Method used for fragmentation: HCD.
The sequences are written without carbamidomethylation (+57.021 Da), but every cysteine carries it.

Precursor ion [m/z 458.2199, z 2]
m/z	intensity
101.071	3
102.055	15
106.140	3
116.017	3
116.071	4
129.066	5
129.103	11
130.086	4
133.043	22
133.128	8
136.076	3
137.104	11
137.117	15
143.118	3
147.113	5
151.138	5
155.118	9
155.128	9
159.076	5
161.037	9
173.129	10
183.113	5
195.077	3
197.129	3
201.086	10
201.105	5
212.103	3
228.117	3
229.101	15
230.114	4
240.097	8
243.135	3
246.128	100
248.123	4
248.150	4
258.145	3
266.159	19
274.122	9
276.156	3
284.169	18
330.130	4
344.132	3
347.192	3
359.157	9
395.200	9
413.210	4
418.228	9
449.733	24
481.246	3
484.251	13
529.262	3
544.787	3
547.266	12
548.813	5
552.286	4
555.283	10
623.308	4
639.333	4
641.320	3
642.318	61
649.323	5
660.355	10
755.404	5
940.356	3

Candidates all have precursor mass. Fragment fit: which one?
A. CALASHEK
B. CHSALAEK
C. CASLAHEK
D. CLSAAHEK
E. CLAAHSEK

CLSAAHEK, labeled D. For the b and y ions, the match counts are 4 for A, 5 for B, 5 for C, 8 for D and 5 for E.

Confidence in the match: very high
Annotation: 102.055 is Imm-E, 129.103 is y1-H2O, 130.086 is y1-NH3, 133.043 is a1, 147.113 is y1, 159.076 is SA internal, 212.103 is SAA-H2O internal, 230.114 is SAA internal, 246.128 is a2, 258.145 is y2-H2O, 274.122 is b2, 276.156 is y2, 395.200 is y3-H2O, 413.210 is y3, 484.251 is y4, 555.283 is y5, 642.318 is y6, 755.404 is y7